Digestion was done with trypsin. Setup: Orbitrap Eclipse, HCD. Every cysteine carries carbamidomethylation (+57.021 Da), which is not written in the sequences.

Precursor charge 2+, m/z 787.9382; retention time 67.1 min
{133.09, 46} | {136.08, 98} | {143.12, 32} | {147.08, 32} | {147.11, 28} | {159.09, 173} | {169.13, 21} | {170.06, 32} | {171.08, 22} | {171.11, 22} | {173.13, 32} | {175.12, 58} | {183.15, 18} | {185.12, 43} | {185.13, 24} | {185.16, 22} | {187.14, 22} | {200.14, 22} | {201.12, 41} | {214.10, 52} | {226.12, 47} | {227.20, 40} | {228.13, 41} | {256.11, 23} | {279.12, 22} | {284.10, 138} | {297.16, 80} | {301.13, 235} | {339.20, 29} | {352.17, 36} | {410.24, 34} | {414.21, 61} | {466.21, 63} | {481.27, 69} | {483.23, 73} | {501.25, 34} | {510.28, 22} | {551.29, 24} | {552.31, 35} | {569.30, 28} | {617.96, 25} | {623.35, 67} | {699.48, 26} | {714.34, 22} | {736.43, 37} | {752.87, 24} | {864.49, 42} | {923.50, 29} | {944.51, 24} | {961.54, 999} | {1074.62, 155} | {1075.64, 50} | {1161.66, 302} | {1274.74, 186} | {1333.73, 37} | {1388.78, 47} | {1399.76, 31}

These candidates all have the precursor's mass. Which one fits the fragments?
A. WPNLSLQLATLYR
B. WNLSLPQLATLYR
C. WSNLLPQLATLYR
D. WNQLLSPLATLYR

Choice B (WNLSLPQLATLYR). Looking at matched b and y ions, we get 6 for A, 14 for B, 10 for C and 7 for D.

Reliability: high
Peak assignments:
- y1, 175.12
- y4, 552.31
- y5, 623.35
- y6, 736.43
- y7, 864.49
- y8, 961.54
- y8^2+, 481.27
- y9, 1074.62
- y10, 1161.66
- y11, 1274.74
- y12, 1388.78
- b2, 301.13
- b3, 414.21
- b4, 501.25
- y8-17, 944.51
- b2-17, 284.10
- b4-18, 483.23
- int(LS-28), 173.13
- int(LA), 185.13
- int(NL-28), 200.14
- int(LS), 201.12
- int(PQ), 226.12
- int(NL), 228.13
- int(LPQ), 339.20
- int(PQLA), 410.24
- imm. Y, 136.08
- imm. W, 159.09